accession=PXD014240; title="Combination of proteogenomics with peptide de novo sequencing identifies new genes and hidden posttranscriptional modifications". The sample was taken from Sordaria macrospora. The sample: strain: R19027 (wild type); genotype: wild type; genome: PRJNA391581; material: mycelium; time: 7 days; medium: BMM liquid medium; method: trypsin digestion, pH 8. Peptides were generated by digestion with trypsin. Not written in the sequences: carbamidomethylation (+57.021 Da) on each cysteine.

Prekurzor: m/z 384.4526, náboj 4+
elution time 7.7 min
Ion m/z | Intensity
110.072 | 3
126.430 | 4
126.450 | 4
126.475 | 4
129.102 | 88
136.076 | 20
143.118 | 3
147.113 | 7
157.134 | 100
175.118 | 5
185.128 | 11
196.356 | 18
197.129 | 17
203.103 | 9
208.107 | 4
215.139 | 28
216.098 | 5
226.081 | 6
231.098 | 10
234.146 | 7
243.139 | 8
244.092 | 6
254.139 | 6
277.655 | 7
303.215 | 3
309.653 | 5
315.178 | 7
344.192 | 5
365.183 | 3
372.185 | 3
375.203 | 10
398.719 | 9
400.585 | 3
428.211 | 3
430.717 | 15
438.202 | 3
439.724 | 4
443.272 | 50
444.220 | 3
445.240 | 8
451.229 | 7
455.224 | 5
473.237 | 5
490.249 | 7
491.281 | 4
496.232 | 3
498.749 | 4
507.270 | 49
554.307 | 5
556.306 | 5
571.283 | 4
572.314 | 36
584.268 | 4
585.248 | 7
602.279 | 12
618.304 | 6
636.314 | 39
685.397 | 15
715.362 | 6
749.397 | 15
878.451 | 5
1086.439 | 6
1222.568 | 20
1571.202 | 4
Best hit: AIKNETELEGM(+15.99)RK, probability 0.99
Modified residues: oxidation on M11; Molecular formula: C63H111N19O23S; Explained intensity: 63%; Bonds covered: 9 of 12; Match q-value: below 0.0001; Taxon: Sordaria macrospora; Order not shown by the fragments: A1-I2, N4-E5, G10-M11
Labelled peaks:
147.11 → y1+ +K
303.22 → y2+ +R
507.27 → y4+ +GM(+15.99)
254.14 → y4++
636.31 → y5+ +E
749.40 → y6+ +L
375.20 → y6++
439.72 → y7++ +E
490.25 → y8++ +T
1222.57 → y10+ +NE
185.13 → b2+ +AI
556.31 → b5+ +KNE
129.10 → y1-H2O+
443.27 → y4-CH4SO+
572.31 → y5-CH4SO+
618.30 → y5-H2O+
309.65 → y5-H2O++
685.40 → y6-CH4SO+
430.72 → y7-H2O++
157.13 → a2+
372.19 → internal-KNE
473.24 → internal-KNET